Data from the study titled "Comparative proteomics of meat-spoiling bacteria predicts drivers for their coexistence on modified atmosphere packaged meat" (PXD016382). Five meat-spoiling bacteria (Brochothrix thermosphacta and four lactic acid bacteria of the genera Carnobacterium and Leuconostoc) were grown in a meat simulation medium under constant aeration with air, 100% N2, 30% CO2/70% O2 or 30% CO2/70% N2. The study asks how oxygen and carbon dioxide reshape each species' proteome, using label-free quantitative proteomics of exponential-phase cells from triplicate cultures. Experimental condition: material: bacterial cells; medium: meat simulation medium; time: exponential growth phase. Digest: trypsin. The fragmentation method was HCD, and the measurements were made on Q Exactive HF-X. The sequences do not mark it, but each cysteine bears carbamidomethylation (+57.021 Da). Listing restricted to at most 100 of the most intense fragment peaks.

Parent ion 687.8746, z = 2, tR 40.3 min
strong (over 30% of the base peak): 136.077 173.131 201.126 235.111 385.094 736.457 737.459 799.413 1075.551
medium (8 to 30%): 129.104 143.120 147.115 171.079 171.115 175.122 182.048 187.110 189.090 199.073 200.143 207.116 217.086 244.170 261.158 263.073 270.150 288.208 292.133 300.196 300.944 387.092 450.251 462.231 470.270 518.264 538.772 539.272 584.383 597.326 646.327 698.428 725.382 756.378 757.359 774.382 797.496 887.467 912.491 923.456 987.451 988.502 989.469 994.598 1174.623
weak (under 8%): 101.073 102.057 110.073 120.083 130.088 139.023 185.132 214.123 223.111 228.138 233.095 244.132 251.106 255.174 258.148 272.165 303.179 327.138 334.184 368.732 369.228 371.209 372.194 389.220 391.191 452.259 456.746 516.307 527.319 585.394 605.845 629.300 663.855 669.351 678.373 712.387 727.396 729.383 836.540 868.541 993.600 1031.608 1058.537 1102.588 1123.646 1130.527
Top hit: SIVSTIQQEQNK (firm)
Mods: none | Theoretical neutral mass: 1373.7151 Da | Cleavages seen: 9 of 11 | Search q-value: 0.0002 | Protein match: RNA polymerase recycling motor HelD (helD, A0AAW9JSN7)
Peak identities:
147.115 y1
261.158 y2
389.220 y3
518.264 y4
646.327 y5
774.382 y6
887.467 y7
1075.551 y9
1174.623 y10
201.126 b2
300.196 b3
129.104 y1-H2O
130.088 y1-NH3
244.132 y2-NH3
371.209 y3-H2O
372.194 y3-NH3
629.300 y5-NH3
756.378 y6-H2O
757.359 y6-NH3
470.270 b5-H2O
173.131 a2
101.073 Imm-Q
102.057 Imm-E